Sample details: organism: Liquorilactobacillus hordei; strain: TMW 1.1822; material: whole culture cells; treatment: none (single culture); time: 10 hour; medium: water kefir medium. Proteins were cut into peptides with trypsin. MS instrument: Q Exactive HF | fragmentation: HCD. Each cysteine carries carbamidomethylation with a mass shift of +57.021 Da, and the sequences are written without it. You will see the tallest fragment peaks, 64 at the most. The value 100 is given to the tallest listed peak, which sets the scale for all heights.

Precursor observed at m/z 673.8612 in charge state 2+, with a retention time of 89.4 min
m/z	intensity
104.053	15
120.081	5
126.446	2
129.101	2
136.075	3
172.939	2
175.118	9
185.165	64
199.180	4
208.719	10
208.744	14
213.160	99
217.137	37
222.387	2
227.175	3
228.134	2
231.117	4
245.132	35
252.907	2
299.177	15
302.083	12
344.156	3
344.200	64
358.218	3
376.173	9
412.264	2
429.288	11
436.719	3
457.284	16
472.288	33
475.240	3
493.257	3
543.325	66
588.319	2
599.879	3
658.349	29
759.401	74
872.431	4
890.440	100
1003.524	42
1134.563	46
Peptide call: LVMLMTDAPSIR (99%)
Modified residues: none
Formula: C58H103N15O17S2
Precursor error: -1.4 ppm
Protein: Lysine--tRNA ligase (lysS, A0A3Q8CDI8)
Species: Liquorilactobacillus hordei
Measured neutral mass: 1345.708 Da
Interpreted peaks:
890.440: y(8)
213.160: b(2)
759.401: y(7)
543.325: y(5)
344.200: b(3)
185.165: a(2)
1134.563: y(10)
1003.524: y(9)
217.137: internal-ML-CO
245.132: internal-ML
472.288: y(4)
658.349: y(6)
457.284: b(4)
104.053: imm(M)
429.288: a(4)
175.118: y(1)
376.173: internal-MLM
872.431: y(8)-H2O
231.117: internal-VM
493.257: y(9)-H2O++
475.240: internal-VMLM
436.719: y(8)-H2O++
588.319: b(5)